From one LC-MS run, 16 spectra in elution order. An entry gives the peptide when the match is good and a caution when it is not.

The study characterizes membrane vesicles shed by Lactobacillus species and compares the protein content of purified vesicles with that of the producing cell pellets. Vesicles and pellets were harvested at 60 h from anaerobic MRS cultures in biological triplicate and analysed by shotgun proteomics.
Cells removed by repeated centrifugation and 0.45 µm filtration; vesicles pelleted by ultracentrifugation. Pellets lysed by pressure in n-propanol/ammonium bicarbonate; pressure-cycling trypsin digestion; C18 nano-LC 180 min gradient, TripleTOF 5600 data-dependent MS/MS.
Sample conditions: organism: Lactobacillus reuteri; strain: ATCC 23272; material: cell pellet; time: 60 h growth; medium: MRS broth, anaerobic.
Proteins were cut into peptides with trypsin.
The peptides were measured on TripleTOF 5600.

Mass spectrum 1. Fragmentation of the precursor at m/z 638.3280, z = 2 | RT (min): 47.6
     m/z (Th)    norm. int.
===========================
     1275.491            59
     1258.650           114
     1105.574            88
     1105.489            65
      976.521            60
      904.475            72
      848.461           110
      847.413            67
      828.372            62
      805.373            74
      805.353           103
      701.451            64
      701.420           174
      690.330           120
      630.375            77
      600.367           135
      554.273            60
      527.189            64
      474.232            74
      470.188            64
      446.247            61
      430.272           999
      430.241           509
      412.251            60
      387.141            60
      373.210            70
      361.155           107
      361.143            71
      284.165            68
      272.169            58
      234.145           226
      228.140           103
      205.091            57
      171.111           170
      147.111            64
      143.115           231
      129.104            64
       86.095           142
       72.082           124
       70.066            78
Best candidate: AVEQM[Oxidation]TGIPVSK
P(correct): 99%
Calculated mass: 1274.6540 Da | Bonds covered: 8 of 11 | Species: Limosilactobacillus reuteri | Observed mass: 1274.641 Da
Peaks accounted for: 70.07 (immonium P), 72.08 (immonium V), 86.10 (immonium L/I), 129.10 (y1-H2O), 143.12 (a2), 147.11 (y1), 171.11 (b2), 234.15 (y2), 272.17 (a3), 284.17 (int(PVS)), 412.25 (y4-H2O), 430.27 (y4), 600.37 (y6), 701.42 (y7), 828.37 (b8-H2O), 848.46 (y8), 976.52 (y9), 1105.57 (y10)

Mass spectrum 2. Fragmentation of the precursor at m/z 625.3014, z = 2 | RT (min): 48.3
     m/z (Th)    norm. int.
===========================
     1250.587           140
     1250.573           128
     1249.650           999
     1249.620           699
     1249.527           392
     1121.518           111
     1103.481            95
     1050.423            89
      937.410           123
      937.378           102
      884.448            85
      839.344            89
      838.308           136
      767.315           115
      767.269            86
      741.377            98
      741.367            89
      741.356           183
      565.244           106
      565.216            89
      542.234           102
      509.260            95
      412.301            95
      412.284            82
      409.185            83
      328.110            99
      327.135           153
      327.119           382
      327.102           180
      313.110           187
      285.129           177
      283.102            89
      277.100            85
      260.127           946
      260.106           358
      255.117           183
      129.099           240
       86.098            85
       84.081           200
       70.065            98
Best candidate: KALVASDGDMDK
P(correct): 90%
Calculated mass: 1248.6020 Da | Bonds covered: 5 of 11 | Species: Limosilactobacillus reuteri | Observed mass: 1248.588 Da
Peaks accounted for: 84.08 (immonium K-NH3), 86.10 (immonium L/I), 129.10 (y1-H2O), 412.28 (b4), 565.22 (y5), 767.27 (y7), 838.31 (y8), 937.38 (y9), 1103.48 (b11)

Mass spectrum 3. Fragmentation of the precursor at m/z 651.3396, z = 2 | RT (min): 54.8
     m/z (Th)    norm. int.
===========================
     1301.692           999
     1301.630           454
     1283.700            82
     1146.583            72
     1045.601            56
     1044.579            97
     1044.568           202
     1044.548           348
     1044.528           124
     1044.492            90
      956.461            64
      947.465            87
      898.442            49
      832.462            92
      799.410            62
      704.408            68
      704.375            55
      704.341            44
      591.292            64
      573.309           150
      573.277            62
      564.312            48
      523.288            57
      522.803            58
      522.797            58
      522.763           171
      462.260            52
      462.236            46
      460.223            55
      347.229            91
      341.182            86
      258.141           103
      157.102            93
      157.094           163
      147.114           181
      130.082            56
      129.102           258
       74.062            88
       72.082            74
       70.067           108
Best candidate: GVTPDKLEDTVK
P(correct): 99%
Calculated mass: 1300.6874 Da | Bonds covered: 9 of 11 | Species: Limosilactobacillus reuteri | Observed mass: 1300.665 Da
Peaks accounted for: 70.07 (immonium P), 72.08 (immonium V), 74.06 (immonium T), 129.10 (a2), 130.08 (y1-NH3), 147.11 (y1), 157.09 (b2), 258.14 (b3), 341.18 (int(PDK)), 347.23 (y3), 462.26 (y4), 522.80 (y9²⁺), 564.31 (y10-H2O²⁺), 573.28 (y5-H2O), 573.31 (y10²⁺), 591.29 (y5), 704.38 (y6), 832.46 (y7), 947.47 (y8), 1044.55 (y9), 1301.69 (precursor)

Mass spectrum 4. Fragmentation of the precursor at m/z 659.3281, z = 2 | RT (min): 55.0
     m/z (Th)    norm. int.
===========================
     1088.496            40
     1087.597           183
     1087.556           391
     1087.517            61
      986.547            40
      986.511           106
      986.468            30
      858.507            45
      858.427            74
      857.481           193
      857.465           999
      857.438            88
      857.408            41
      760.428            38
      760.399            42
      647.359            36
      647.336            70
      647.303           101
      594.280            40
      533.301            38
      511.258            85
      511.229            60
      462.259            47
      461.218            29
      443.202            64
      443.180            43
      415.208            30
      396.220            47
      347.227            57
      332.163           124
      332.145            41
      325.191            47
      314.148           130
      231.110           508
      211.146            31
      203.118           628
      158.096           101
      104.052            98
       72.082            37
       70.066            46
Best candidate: MVTEPLNADTVK
P(correct): 99%
Calculated mass: 1316.6646 Da | Bonds covered: 8 of 11 | Species: Limosilactobacillus reuteri | Observed mass: 1316.642 Da
Peaks accounted for: 70.07 (immonium P), 72.08 (immonium V), 104.05 (immonium M), 203.12 (a2), 211.15 (int(PL)), 231.11 (b2), 314.15 (b3-H2O), 325.19 (int(PLN)), 332.16 (b3), 347.23 (y3), 396.22 (int(PLNA)), 443.20 (b4-H2O), 461.22 (b4), 462.26 (y4), 533.30 (y5), 647.34 (y6), 760.43 (y7), 857.47 (y8), 986.51 (y9), 1087.56 (y10)

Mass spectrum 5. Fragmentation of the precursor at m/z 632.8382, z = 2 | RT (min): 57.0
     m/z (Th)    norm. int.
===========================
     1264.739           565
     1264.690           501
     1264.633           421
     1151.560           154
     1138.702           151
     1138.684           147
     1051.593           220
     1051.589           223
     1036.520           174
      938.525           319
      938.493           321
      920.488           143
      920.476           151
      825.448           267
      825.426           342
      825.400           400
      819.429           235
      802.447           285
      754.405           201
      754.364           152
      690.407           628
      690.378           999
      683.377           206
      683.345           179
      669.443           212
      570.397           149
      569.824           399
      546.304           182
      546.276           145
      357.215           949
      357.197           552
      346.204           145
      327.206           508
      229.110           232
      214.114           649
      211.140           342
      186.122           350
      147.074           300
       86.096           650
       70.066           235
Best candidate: IDSFTNQIAGAK
P(correct): 90%
Calculated mass: 1263.6459 Da | Bonds covered: 4 of 11 | Species: Limosilactobacillus reuteri | Observed mass: 1263.662 Da
Peaks accounted for: 86.10 (immonium L/I), 229.11 (b2), 346.20 (y4), 546.28 (b5-H2O), 802.45 (y8), 1036.52 (y10), 1151.56 (y11), 1264.63 (precursor)

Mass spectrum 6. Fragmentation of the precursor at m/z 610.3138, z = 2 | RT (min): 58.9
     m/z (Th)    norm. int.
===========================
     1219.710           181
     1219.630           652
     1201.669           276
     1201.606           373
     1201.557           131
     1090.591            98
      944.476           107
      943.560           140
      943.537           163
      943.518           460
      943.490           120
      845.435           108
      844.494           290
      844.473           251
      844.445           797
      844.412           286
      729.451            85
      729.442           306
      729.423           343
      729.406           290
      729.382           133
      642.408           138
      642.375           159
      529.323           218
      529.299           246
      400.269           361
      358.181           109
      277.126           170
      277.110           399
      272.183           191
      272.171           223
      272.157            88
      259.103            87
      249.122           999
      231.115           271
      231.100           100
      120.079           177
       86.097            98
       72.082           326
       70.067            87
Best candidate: EFVDSLEKPR
P(correct): 99%
Calculated mass: 1218.6245 Da | Bonds covered: 8 of 9 | Species: Limosilactobacillus reuteri | Observed mass: 1218.613 Da
Peaks accounted for: 70.07 (immonium P), 72.08 (immonium V), 86.10 (immonium L/I), 120.08 (immonium F), 249.12 (a2), 259.10 (b2-H2O), 272.17 (y2), 277.13 (b2), 358.18 (b3-H2O), 400.27 (y3), 529.30 (y4), 642.41 (y5), 729.42 (y6), 844.45 (y7), 845.44 (y7 M+1), 943.52 (y8), 1090.59 (y9), 1219.63 (precursor)

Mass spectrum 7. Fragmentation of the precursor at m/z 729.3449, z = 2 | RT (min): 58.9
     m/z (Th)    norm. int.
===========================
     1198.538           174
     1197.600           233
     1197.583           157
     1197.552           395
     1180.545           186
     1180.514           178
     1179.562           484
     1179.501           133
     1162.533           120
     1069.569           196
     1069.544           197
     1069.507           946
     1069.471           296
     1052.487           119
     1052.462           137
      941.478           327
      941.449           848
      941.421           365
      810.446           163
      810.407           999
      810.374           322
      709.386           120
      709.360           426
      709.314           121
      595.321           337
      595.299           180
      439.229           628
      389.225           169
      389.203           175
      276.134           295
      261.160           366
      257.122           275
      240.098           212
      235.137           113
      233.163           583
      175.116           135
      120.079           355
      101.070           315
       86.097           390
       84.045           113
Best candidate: IFQQMTNGVYTR
P(correct): 99%
Calculated mass: 1456.7133 Da | Bonds covered: 8 of 11 | Species: Limosilactobacillus reuteri | Observed mass: 1456.675 Da
Peaks accounted for: 84.05 (immonium Q-NH3), 86.10 (immonium L/I), 101.07 (immonium Q), 120.08 (immonium F), 175.12 (y1), 233.16 (a2), 257.12 (int(QQ)), 261.16 (b2), 276.13 (int(FQ)), 389.23 (b3), 439.23 (y3), 595.32 (y5), 709.36 (y6), 810.41 (y7), 941.45 (y8), 1052.49 (y9-NH3), 1069.51 (y9), 1179.56 (y10-H2O), 1180.55 (y10-NH3), 1197.58 (y10)

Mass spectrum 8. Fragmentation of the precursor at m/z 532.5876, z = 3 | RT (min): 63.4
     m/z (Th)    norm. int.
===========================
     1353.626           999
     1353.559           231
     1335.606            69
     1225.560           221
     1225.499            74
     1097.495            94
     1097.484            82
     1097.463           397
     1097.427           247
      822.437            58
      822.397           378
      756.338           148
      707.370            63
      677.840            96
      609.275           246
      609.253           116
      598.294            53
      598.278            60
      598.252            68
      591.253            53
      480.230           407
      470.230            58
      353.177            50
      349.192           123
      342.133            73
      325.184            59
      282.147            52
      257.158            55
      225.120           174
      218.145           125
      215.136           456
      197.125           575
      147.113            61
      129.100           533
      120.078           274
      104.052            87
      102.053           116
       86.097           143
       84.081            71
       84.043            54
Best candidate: EIGAKPEDFEMMAK
P(correct): 99%
Calculated mass: 1594.7371 Da | Bonds covered: 9 of 13 | Species: Limosilactobacillus reuteri | Observed mass: 1594.741 Da
Peaks accounted for: 84.04 (immonium E-H2O), 84.08 (immonium K-NH3), 86.10 (immonium L/I), 102.05 (a1), 104.05 (immonium M), 120.08 (immonium F), 129.10 (y1-H2O), 147.11 (y1), 215.14 (a2), 218.15 (y2), 225.12 (b2-H2O), 257.16 (int(GAK)), 282.15 (b3-H2O), 342.13 (int(PED)), 349.19 (y3), 353.18 (b4-H2O), 470.23 (int(KPED)), 480.23 (y4), 591.25 (y5-H2O), 609.28 (y5), 707.37 (b7-H2O), 756.34 (y6), 822.40 (b8-H2O), 1097.46 (y9), 1225.56 (y10), 1335.61 (y12-H2O), 1353.63 (y12)

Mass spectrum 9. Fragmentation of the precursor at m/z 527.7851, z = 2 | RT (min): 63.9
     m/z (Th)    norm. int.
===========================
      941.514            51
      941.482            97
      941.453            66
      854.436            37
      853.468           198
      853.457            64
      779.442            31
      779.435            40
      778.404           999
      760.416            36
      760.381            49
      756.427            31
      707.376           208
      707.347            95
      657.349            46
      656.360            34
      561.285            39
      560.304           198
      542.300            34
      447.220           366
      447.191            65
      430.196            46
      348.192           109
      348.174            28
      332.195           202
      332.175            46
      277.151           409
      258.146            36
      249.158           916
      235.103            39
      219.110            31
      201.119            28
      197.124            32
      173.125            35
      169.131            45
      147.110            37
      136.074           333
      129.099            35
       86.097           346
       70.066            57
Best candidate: LYAFLDGQK
P(correct): 99%
Calculated mass: 1053.5495 Da | Bonds covered: 7 of 8 | Observed mass: 1053.556 Da
Peaks accounted for: 86.10 (immonium L/I), 129.10 (y1-H2O), 136.07 (immonium Y), 147.11 (y1), 219.11 (int(AF)), 235.10 (int(YA)), 249.16 (a2), 258.15 (y2-NH3), 277.15 (b2), 332.20 (y3), 348.19 (b3), 430.20 (y4-NH3), 447.22 (y4), 542.30 (y5-H2O), 560.30 (y5), 707.38 (y6), 760.42 (y7-H2O), 778.40 (y7), 941.48 (y8)

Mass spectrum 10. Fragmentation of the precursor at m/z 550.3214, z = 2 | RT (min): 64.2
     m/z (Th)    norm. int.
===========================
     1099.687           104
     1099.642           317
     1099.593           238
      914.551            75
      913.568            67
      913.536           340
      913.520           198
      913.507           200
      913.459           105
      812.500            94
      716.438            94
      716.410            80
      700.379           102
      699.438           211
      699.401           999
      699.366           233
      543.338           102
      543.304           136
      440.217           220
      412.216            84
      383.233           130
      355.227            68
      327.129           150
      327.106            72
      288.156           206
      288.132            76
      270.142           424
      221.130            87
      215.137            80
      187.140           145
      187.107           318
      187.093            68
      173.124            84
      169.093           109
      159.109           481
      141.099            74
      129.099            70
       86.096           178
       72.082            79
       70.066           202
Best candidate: SVTLPNDILK
P(correct): 90%
Calculated mass: 1098.6285 Da | Bonds covered: 3 of 9 | Species: Limosilactobacillus reuteri | Observed mass: 1098.628 Da
Peaks accounted for: 70.07 (immonium P), 72.08 (immonium V), 86.10 (immonium L/I), 129.10 (y1-H2O), 159.11 (a2), 169.09 (b2-H2O), 187.11 (b2), 187.14 (int(TL-CO)), 215.14 (int(TL)), 270.14 (b3-H2O), 288.16 (b3), 327.13 (int(PND)), 383.23 (b4-H2O), 440.22 (int(LPND)), 699.40 (y6), 812.50 (y7), 913.54 (y8), 914.55 (y8 M+1), 1099.64 (precursor)

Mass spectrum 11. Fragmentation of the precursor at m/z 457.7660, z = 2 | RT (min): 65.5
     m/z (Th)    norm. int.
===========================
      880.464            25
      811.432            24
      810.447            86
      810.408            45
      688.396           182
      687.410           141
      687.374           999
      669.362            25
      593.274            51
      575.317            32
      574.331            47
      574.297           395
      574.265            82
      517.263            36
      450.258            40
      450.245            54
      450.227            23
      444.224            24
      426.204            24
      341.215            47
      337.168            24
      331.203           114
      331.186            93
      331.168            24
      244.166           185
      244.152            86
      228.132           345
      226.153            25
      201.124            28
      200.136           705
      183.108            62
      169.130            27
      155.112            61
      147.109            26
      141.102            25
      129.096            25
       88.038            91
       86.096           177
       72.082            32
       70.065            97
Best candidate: NILGWSPK
P(correct): 99%
Calculated mass: 913.5022 Da | Bonds covered: 6 of 7 | Species: Limosilactobacillus reuteri | Observed mass: 913.517 Da
Peaks accounted for: 70.07 (immonium P), 86.10 (immonium L/I), 147.11 (y1), 200.14 (a2), 226.15 (y2-H2O), 228.13 (b2), 244.17 (y2), 331.20 (y3), 341.22 (b3), 444.22 (int(LGWS)), 517.26 (y4), 574.30 (y5), 669.36 (y6-H2O), 687.37 (y6)

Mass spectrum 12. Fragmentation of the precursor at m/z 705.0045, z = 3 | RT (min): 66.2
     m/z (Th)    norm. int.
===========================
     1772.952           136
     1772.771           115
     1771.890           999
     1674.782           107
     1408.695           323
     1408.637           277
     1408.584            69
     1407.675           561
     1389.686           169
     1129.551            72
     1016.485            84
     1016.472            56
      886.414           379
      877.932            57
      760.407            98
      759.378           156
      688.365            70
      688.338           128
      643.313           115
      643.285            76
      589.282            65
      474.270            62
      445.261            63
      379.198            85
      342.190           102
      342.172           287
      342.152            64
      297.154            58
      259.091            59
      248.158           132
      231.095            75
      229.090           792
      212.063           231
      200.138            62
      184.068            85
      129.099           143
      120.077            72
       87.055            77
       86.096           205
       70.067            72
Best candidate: NNLPPIHNVDENIYTMTK
P(correct): 90%
Calculated mass: 2112.0310 Da | Bonds covered: 6 of 17 | Species: Limosilactobacillus reuteri | Observed mass: 2111.992 Da
Peaks accounted for: 70.07 (immonium P), 86.10 (immonium L/I), 87.06 (a1), 129.10 (y1-H2O), 212.06 (b2-NH3), 229.09 (b2), 248.16 (y2), 342.17 (b3), 379.20 (y3), 643.31 (y5), 877.93 (y15-NH3²⁺), 886.41 (y15²⁺), 1674.78 (y14), 1771.89 (y15)

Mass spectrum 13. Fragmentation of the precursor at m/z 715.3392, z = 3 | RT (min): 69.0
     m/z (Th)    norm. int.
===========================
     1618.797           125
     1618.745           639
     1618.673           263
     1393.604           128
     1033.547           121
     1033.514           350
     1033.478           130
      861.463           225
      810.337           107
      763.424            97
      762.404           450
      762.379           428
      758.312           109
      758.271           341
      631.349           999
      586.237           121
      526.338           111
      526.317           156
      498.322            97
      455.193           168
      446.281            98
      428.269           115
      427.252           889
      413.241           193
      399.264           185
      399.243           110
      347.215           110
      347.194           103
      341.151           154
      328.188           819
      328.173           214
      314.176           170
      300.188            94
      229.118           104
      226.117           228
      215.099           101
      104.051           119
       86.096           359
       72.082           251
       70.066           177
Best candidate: VDIVVPQDNMGDVMGQVTAR
P(correct): 99%
Calculated mass: 2143.0402 Da | Bonds covered: 11 of 19 | Species: Limosilactobacillus reuteri | Observed mass: 2142.996 Da
Peaks accounted for: 70.07 (immonium P), 72.08 (immonium V), 86.10 (immonium L/I), 104.05 (immonium M), 215.10 (b2), 226.12 (int(PQ)), 229.12 (int(DI)), 300.19 (a3), 328.19 (b3), 341.15 (int(PQD)), 347.19 (y3), 399.26 (a4), 427.25 (b4), 428.27 (y4-H2O), 446.28 (y4), 455.19 (int(PQDN)), 498.32 (a5), 526.32 (b5), 631.35 (y6), 762.40 (y7), 861.46 (y8), 1033.51 (y10), 1393.60 (y13), 1618.75 (y15)

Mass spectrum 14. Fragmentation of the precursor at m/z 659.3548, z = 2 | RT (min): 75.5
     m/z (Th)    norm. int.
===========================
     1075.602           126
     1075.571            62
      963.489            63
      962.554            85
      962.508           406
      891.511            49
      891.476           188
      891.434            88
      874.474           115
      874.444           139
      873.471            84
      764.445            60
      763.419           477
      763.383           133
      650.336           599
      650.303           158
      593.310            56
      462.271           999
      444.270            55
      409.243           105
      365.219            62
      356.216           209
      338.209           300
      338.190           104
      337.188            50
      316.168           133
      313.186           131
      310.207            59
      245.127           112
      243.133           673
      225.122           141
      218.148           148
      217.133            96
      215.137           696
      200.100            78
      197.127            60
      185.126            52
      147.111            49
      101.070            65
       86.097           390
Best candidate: ELLAQLGMPFAK
P(correct): 99%
Calculated mass: 1316.7162 Da | Bonds covered: 10 of 11 | Species: Limosilactobacillus reuteri | Observed mass: 1316.695 Da
Peaks accounted for: 86.10 (immonium L/I), 101.07 (immonium Q), 147.11 (y1), 185.13 (int(LA)), 200.10 (int(AQ)), 215.14 (a2), 217.13 (int(PF-CO)), 218.15 (y2), 225.12 (b2-H2O), 243.13 (b2), 245.13 (int(PF)), 313.19 (int(LAQ)), 316.17 (int(PFA)), 338.21 (b3-H2O), 356.22 (b3), 365.22 (y3), 409.24 (b4-H2O), 462.27 (y4), 593.31 (y5), 650.34 (y6), 763.42 (y7), 874.44 (y8-NH3), 891.48 (y8), 962.51 (y9), 1075.60 (y10)

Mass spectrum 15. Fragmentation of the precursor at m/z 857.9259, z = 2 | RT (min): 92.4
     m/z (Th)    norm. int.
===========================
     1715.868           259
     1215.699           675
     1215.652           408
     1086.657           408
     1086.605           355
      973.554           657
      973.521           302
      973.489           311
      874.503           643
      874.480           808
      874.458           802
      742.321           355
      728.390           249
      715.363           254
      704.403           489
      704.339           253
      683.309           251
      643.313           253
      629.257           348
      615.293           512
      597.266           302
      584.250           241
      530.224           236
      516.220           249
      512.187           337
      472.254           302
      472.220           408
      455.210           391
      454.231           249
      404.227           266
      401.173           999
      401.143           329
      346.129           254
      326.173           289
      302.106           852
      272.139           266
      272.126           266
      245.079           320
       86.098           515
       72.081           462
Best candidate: [Acetyl]-MQEQIINILADATGR
P(correct): 60%
Observed mass: 1713.837 Da
Peaks accounted for: 86.10 (immonium L/I), 302.11 (b2), 404.23 (y4)

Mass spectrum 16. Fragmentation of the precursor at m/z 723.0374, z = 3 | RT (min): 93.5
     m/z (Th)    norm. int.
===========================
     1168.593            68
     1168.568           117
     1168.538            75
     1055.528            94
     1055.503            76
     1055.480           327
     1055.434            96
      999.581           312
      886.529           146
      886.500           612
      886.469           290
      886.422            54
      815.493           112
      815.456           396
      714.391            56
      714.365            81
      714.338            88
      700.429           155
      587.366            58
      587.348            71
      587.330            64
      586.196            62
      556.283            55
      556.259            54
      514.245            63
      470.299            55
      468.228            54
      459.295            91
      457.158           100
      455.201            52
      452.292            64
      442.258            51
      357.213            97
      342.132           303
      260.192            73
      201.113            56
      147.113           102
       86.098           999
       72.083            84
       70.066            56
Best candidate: LSVGIEDPEDIIADLQQALK
P(correct): 99%
Calculated mass: 2166.1420 Da | Bonds covered: 12 of 19 | Species: Limosilactobacillus reuteri | Observed mass: 2166.090 Da
Peaks accounted for: 70.07 (immonium P), 72.08 (immonium V), 86.10 (immonium L/I), 147.11 (y1), 260.19 (y2), 342.13 (int(EDP)), 357.21 (b4), 442.26 (y4-NH3), 452.29 (b5-H2O), 457.16 (int(DPED)), 459.30 (y4), 470.30 (b5), 587.35 (y5), 700.43 (y6), 714.37 (b7), 815.46 (y7), 886.50 (y8), 999.58 (y9), 1055.48 (b10), 1168.57 (b11)